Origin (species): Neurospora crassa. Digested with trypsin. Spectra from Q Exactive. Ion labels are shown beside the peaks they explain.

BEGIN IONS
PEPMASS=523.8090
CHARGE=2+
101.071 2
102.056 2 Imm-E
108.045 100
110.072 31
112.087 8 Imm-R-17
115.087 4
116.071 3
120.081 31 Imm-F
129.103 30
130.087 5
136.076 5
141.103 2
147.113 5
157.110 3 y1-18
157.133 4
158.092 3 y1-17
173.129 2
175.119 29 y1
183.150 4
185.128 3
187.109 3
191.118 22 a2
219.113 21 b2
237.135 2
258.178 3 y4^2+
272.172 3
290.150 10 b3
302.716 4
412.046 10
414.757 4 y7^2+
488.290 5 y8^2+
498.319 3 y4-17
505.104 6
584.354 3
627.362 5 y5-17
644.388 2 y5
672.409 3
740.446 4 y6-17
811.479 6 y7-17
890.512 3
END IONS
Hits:
- AFALEALRR, 0.99
PTMs: none | Theoretical neutral mass: 1045.6033 Da | Precursor error: +0.2 ppm | Bond coverage: 6 of 8 | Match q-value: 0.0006 | Species: Neurospora crassa